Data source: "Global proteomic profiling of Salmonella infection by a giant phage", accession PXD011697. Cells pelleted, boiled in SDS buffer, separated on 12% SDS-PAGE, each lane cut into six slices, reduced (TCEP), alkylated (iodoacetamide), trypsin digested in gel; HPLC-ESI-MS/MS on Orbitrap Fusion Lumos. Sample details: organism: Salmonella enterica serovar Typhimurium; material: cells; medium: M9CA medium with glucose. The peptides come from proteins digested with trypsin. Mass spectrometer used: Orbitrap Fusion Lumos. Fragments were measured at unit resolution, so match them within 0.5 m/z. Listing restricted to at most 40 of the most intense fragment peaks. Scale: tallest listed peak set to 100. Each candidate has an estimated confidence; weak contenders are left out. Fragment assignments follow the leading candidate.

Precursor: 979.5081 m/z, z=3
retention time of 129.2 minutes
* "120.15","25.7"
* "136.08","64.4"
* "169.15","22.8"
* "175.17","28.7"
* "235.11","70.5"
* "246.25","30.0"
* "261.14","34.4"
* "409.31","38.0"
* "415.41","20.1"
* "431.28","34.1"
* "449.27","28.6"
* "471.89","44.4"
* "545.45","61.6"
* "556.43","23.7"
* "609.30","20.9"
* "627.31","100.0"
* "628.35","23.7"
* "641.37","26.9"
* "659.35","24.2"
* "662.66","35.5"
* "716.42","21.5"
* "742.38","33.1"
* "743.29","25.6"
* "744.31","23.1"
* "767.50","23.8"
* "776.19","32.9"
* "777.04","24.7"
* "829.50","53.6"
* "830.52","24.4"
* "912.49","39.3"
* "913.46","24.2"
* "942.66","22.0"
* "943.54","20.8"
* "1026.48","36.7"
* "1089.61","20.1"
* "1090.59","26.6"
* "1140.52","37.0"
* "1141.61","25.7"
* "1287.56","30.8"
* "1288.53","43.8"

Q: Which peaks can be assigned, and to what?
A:
- y5, 627.31
- b2, 235.11
- immonium Y, 136.08
- b10^2+, 545.45
- b8, 829.50
- b9^2+, 471.89
- y8, 912.49
- y3, 409.31
- y10, 1140.52
- y9, 1026.48
- b12^2+, 662.66
- b4-H2O, 431.28
- y6, 742.38
- b14^2+, 776.19
- y11, 1287.56
- y2, 246.25
- y1, 175.17
- b4, 449.27
- b6-H2O, 641.37
- immonium F, 120.15
- y10 isotope, 1141.61
- b8 isotope, 830.52
- y8 isotope, 913.46
- b6, 659.35
- y5 isotope, 628.35
- y4, 556.43
- b9, 942.66
- b7, 716.42
- y5-H2O, 609.30
- b8^2+, 415.41
- b10, 1089.61

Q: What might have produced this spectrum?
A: {"HPTIPIGLLM[Oxidation]YANLVFNNGIDAFYAR": "99%"}

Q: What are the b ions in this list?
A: b2, b4, b6, b7, b8, b9, b10, b12 and b14.